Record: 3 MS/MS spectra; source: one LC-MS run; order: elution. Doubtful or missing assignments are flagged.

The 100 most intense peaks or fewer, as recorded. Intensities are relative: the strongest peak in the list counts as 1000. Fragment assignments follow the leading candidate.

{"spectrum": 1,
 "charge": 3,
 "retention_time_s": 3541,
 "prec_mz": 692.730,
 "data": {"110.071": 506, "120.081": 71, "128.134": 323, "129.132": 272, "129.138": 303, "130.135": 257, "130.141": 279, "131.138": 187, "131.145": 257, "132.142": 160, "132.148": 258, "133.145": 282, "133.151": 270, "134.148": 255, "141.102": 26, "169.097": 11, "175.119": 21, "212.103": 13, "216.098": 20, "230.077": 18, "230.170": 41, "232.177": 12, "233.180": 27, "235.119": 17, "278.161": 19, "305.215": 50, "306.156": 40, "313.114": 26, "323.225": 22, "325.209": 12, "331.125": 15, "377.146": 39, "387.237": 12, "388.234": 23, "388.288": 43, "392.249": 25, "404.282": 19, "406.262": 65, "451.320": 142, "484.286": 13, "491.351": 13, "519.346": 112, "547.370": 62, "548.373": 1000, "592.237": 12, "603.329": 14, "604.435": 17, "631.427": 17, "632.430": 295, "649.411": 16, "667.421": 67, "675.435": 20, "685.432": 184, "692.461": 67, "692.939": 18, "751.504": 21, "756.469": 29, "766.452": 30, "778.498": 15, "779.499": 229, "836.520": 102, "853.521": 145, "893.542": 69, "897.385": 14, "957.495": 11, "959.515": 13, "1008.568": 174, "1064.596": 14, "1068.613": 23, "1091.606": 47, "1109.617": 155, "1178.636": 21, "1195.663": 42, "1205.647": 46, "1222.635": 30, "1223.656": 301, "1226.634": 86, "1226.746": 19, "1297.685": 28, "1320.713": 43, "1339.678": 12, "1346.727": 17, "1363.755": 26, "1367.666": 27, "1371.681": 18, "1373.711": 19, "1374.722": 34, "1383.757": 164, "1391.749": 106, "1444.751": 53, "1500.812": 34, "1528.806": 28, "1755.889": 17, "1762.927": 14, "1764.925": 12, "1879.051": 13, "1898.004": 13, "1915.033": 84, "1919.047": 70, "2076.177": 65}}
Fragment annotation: 451.320 = y1 +K(+304.21), 548.373 = y2 +P, 685.432 = y3 +H, 756.469 = y4 +A, 853.521 = y5 +P, 484.286 = y6^2+ +N, 1068.613 = y7 +T, 1297.685 = y10 +GGD, 1444.751 = y11 +F, 406.262 = b1 +(+304.21)-T, 519.346 = b2 +L, 632.430 = b3 +L, 779.499 = b4 +F, 836.520 = b5 +G, 893.542 = b6 +G, 1008.568 = b7 +D, 1109.617 = b8 +T, 1223.656 = b9 +N, 1320.713 = b10 +P, 1391.749 = b11 +A, 1528.806 = b12 +H, 667.421 = y3-H2O, 1091.606 = b8-H2O, 1205.647 = b9-H2O, 1374.722 = b11-NH3, 491.351 = a2, 604.435 = a3, 751.504 = a4, 1195.663 = a9, 1363.755 = a11, 1500.812 = a12, 2076.177 = precursor, 141.102 = internal-PA-CO, 169.097 = internal-PA, 212.103 = internal-NP, 216.098 = internal-TN, 230.077 = internal-GGD, 235.119 = internal-HP, 306.156 = internal-PAH, 313.114 = internal-DTN-H2O, 331.125 = internal-DTN, 377.146 = internal-FGGD, 110.071 = imm(H), 120.081 = imm(F), 305.215 = whole tag, 128.134 = reporter, 129.132 = reporter, 129.138 = reporter, 130.135 = reporter, 130.141 = reporter, 131.138 = reporter, 131.145 = reporter, 132.142 = reporter, 132.148 = reporter, 133.145 = reporter, 133.151 = reporter, 134.148 = reporter
Proposed sequence: (+304.21)-TLLFGGDTNPAHPK(+304.21) - very high
Chemical formula: C82[13C]14H152N20[15N]4O26
Matched intensity: 86%
Order not shown by the fragments: none

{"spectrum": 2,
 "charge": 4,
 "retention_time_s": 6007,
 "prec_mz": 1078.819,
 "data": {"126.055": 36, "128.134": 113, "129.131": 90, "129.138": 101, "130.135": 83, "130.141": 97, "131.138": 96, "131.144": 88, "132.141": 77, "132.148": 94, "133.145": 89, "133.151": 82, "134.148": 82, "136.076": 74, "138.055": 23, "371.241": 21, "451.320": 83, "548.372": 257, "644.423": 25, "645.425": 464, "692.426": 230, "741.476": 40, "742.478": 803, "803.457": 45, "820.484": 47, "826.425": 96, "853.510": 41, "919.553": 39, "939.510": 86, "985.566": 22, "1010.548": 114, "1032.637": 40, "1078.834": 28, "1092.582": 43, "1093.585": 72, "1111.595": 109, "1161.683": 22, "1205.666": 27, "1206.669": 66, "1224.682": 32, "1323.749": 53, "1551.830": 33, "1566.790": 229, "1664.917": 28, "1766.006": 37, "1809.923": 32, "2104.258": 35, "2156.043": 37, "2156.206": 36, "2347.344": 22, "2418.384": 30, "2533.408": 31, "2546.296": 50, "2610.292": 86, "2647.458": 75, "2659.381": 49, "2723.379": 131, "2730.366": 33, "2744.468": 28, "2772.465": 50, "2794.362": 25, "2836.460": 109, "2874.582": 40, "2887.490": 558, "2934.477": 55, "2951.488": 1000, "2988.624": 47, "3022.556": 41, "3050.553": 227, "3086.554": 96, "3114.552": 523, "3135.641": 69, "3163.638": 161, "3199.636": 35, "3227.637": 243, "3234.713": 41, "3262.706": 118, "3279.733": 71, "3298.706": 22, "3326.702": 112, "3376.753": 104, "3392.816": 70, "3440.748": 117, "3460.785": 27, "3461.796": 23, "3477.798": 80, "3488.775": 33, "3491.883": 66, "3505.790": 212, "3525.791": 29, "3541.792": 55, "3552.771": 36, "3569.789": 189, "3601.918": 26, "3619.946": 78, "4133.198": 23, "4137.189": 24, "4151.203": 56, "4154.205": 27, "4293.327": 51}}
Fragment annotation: 451.320 = y1 +K(+304.21), 548.372 = y2 +P, 645.425 = y3 +P, 742.478 = y4 +P, 985.566 = y6 +NE, 1566.790 = b12, 1809.923 = b14 +SR, 853.510 = y5-H2O, 2934.477 = b24-H2O, 3552.771 = b29-H2O, 136.076 = imm(Y), 128.134 = reporter, 129.131 = reporter, 129.138 = reporter, 130.135 = reporter, 130.141 = reporter, 131.138 = reporter, 131.144 = reporter, 132.141 = reporter, 132.148 = reporter, 133.145 = reporter, 133.151 = reporter, 134.148 = reporter
Proposed sequence: (+304.21)-TPGRPLSSYGMDSRPPM(+15.99)AIFELLDYIVNEPPPK(+304.21) - very low

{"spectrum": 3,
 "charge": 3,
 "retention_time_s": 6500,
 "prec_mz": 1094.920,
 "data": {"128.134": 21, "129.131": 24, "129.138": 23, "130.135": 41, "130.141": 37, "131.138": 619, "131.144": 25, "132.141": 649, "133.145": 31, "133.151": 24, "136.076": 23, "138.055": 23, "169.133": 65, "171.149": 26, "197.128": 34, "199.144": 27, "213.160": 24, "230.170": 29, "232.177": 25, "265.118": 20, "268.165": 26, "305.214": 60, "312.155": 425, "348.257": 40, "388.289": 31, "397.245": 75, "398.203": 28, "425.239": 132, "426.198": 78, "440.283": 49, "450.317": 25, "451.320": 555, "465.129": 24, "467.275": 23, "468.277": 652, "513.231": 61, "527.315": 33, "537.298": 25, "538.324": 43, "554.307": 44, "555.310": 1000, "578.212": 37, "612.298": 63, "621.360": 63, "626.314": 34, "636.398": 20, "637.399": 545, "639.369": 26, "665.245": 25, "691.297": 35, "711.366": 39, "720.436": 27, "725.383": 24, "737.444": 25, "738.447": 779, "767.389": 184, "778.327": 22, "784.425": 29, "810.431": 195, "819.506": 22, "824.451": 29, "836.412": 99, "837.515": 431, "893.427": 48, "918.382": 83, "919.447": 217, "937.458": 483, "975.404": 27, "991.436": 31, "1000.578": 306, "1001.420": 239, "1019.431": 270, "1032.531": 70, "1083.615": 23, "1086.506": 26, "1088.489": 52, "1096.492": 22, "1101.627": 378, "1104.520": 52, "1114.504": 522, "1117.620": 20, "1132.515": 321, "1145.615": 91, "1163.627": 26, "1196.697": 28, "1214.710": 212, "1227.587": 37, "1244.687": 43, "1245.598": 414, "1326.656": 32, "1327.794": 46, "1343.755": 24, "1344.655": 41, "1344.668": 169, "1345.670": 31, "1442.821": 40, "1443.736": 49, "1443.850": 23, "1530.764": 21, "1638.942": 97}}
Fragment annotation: 451.320 = y1 +K(+304.21), 637.399 = y2 +W, 738.447 = y3 +T, 837.515 = y4 +V, 1000.578 = y5 +Y, 1101.627 = y6 +T, 1214.710 = y7 +L, 1327.794 = y8 +I, 1442.821 = y9 +D, 1638.942 = y11 +PV, 468.277 = b1 +(+304.21)-Y, 555.310 = b2 +S, 767.389 = b4 +PD, 918.382 = b5 +C(+47.98), 1019.431 = b6 +T, 1132.515 = b7 +I, 1245.598 = b8 +I, 1344.668 = b9 +V, 1443.736 = b10 +V, 1530.764 = b11 +S, 720.436 = y3-H2O, 819.506 = y4-H2O, 1083.615 = y6-H2O, 1196.697 = y7-H2O, 537.298 = b2-H2O, 1001.420 = b6-H2O, 1114.504 = b7-H2O, 1227.587 = b8-H2O, 1326.656 = b9-H2O, 440.283 = a1, 527.315 = a2, 991.436 = a6, 1104.520 = a7, 169.133 = internal-PV-CO, 171.149 = internal-VV-CO, 197.128 = internal-PV, 199.144 = internal-VV, 213.160 = internal-IV, 265.118 = internal-TY, 312.155 = internal-PVD, 398.203 = internal-VSNP, 425.239 = internal-PVDI, 426.198 = internal-NPVD, 465.129 = internal-PDC(+47.98)T, 538.324 = internal-PVDIL, 578.212 = internal-PDC(+47.98)TI, 639.369 = internal-PVDILT, 691.297 = internal-PDC(+47.98)TII, 136.076 = imm(Y), 305.214 = whole tag, 128.134 = reporter, 129.131 = reporter, 129.138 = reporter, 130.135 = reporter, 130.141 = reporter, 131.138 = reporter, 131.144 = reporter, 132.141 = reporter, 133.145 = reporter, 133.151 = reporter, 1345.670 = b9 13C
Proposed sequence: (+304.21)-YSPDC(+47.98)TIIVVSNPVDILTYVTWK(+304.21) - high
Chemical formula: C138[13C]14H238N28[15N]4O45S
Matched intensity: 82%
Order not shown by the fragments: P3-D4, P13-V14

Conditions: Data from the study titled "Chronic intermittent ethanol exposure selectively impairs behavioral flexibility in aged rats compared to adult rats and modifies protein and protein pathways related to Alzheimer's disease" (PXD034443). Sample organism: Rattus norvegicus. Recorded for this sample: material: hippocampus; time: aged (70 weeks old at start); tmt mix: ethanol gavage and water gavage rats; fraction: 14. The digesting enzyme was trypsin. Spectrometer: Q Exactive HF.